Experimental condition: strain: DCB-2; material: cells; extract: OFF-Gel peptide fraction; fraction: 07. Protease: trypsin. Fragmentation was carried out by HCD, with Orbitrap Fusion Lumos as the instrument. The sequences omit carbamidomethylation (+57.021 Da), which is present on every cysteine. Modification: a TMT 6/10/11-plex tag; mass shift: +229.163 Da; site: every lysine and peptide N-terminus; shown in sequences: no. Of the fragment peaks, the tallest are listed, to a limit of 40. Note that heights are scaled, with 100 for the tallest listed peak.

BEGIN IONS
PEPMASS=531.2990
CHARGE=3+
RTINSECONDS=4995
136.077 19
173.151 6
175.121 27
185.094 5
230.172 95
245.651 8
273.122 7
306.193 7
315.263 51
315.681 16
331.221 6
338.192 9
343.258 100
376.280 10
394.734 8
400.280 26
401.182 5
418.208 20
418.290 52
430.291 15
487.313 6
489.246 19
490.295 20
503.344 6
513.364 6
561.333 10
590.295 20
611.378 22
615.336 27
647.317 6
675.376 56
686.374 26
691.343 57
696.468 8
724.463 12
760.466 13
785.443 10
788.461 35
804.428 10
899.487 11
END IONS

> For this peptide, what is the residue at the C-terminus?
Arginine (R)

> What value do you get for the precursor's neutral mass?
From (m/z − 1.00728) × 3 we get 1590.875 Da.

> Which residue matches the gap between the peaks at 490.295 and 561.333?
The match is alanine (A): gap 71.038, residue mass 71.037.

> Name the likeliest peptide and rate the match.
LM[Oxidation]ANLITTAGADR
Match probability: 99%
Other contenders: none

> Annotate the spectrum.
175.121 = y1, 230.172 = intact tag, 273.122 = y2-NH3, 315.263 = a1, 343.258 = b1, 401.182 = y4-NH3, 418.208 = y4, 489.246 = y5, 490.295 = b2, 561.333 = b3, 590.295 = y6, 611.378 = b4-CH4SO, 675.376 = b4, 691.343 = y7, 724.463 = b5-CH4SO, 760.466 = a5, 788.461 = b5, 804.428 = y8

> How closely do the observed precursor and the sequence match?
With a calculated m/z of 531.2940, the error comes to +9.4 ppm.

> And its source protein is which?
Ribose-phosphate pyrophosphokinase (prs, B8FY56), residues 113 to 125.